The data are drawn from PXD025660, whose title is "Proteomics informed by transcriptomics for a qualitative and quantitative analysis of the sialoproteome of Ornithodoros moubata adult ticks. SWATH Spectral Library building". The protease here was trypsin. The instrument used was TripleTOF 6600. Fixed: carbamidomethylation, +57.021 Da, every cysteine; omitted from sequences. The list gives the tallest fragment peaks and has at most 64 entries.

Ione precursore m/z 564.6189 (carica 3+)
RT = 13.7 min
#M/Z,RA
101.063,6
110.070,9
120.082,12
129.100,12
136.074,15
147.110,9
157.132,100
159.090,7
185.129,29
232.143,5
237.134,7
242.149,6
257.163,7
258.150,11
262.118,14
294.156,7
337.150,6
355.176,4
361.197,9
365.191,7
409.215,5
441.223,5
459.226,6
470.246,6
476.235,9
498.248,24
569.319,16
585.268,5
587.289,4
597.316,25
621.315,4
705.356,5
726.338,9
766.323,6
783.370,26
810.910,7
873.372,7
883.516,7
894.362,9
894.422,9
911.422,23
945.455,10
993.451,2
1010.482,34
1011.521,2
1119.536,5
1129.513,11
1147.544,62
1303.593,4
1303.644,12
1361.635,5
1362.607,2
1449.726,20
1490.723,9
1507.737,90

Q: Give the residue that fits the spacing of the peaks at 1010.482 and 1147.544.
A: Observed difference: 137.062. Matching residue: histidine (H). Residue mass: 137.059.

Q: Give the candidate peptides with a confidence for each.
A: ALGFGVHVQGYSSNQK
How sure: secure
Next best: none

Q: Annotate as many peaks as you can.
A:
y1: 147.110
y4: 476.235
y6: 726.338
y7: 783.370
y8: 911.422
y9: 1010.482
y10: 1147.544
y14: 1507.737
y15^2: 810.910
b2: 185.129
b3: 242.149
b13: 1303.644
y1-H2O: 129.100
y2-H2O: 257.163
y2-NH3: 258.150
y4-NH3: 459.226
y7-NH3: 766.323
y9-NH3: 993.451
y10-H2O: 1129.513
y14-NH3: 1490.723
a2: 157.132
internal VH: 237.134
internal GFG: 262.118
internal GVH: 294.156
internal HVQ: 365.191
internal FGVH: 441.223
Imm-H: 110.070
Imm-F: 120.082
Imm-Y: 136.074

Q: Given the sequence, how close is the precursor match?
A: A theoretical m/z of 564.6215 puts the error at -4.6 ppm.

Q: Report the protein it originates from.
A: Vitellogenin (A0A1Z5LG46), residues 540 to 555.

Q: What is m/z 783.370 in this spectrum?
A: m/z 783.370 is due to y7, that is, the last 7 residues (GYSSNQK), charge 1+.